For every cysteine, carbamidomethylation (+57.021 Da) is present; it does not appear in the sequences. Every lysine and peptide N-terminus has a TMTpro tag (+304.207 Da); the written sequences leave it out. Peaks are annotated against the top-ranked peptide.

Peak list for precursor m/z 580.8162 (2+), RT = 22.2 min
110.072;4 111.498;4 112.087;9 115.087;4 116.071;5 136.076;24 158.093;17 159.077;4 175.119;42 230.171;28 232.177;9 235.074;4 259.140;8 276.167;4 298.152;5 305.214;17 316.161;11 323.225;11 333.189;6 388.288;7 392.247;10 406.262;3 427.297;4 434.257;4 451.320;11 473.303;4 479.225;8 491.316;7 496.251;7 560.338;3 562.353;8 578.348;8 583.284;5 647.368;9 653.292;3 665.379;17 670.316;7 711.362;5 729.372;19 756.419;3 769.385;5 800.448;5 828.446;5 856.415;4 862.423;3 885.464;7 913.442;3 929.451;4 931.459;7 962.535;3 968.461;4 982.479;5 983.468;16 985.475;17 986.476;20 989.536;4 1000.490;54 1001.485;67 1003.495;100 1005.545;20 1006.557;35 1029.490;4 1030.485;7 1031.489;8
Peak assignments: 175.119 (y(1)), 276.167 (y(2)), 333.189 (y(3)), 496.251 (y(4)), 583.284 (y(5)), 670.316 (y(6)), 769.385 (y(7)), 392.247 (b(1)), 491.316 (b(2)), 578.348 (b(3)), 665.379 (b(4)), 828.446 (b(5)), 885.464 (b(6)), 158.093 (y(1)-NH3), 259.140 (y(2)-NH3), 316.161 (y(3)-NH3), 479.225 (y(4)-NH3), 653.292 (y(6)-NH3), 473.303 (b(2)-H2O), 560.338 (b(3)-H2O), 647.368 (b(4)-H2O), 800.448 (a(5)), 112.087 (imm. R-NH3), 136.076 (imm. Y), 305.214 (tag ion)
Proposed sequence: SVSSYGTR
Confidence: 99%
Other candidates: none
Modifications: only the fixed ones; Precursor mass error: +1.8 ppm; Intensity explained: 32%; Backbone bonds with an ion: 7 of 7; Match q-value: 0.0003; Observed mass: 1159.618 Da

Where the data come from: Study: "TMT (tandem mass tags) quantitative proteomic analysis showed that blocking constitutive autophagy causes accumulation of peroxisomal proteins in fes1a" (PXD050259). The sample was obtained from Arabidopsis thaliana. The sample: material: seedlings; medium: MS solid medium. Enzyme: trypsin. For these measurements the instrument was Q Exactive HF and fragmentation was done by HCD.